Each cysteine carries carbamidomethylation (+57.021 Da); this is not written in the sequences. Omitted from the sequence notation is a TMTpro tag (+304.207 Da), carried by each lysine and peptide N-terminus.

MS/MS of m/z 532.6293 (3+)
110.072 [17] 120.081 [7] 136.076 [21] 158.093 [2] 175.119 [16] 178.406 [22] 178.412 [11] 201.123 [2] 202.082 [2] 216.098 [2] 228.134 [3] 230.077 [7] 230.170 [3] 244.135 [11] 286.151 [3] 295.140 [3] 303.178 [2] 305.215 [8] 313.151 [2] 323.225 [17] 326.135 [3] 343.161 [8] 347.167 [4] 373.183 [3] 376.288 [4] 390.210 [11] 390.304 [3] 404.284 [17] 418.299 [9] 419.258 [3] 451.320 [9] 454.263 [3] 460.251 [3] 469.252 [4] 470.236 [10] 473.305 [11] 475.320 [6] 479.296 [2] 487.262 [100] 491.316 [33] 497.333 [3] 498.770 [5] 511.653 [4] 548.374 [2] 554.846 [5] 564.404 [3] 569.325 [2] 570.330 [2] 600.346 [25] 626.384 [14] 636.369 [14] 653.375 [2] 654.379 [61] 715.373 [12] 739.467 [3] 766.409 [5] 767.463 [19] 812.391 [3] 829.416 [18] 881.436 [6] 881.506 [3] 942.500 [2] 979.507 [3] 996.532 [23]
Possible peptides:
  VSYLNDLPSQR (confidence 0.99)
PTMs: only the fixed ones
Calculated monoisotopic mass: 1594.8640 Da
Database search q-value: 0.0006
Organism: Homo sapiens
Observed mass: 1594.866 Da
Termini: one end was not made by the enzyme
Assigned peaks: y4 = 487.262; b3 = 654.379; b2 = 491.316; y5 = 600.346; b6 = 996.532; imm(Y) = 136.076; b4 = 767.463; y7 = 829.416; b1 = 404.284; y1 = 175.119; a3 = 626.384; b3-H2O = 636.369; y6 = 715.373; b2-H2O = 473.305; y3 = 390.210; y4²⁺ = 244.135; y4-NH3 = 470.236; intact tag = 305.215; int. LND = 343.161; int. ND = 230.077; a1 = 376.288; y4-H2O = 469.252; int. PSQ-H2O = 295.140; int. LN = 228.134; y7-NH3 = 812.391; b6-NH3 = 979.507; y3-NH3 = 373.183; y2-NH3 = 286.151; b5 = 881.506; a4 = 739.467; y1-NH3 = 158.093; y8 = 942.500; int. PSQ = 313.151; int. SQ = 216.098; y2 = 303.178; int. ND-CO = 202.082

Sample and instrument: Sample: Homo sapiens. Protein digestion was performed with trypsin. Spectra were recorded on Orbitrap Fusion Lumos using HCD fragmentation.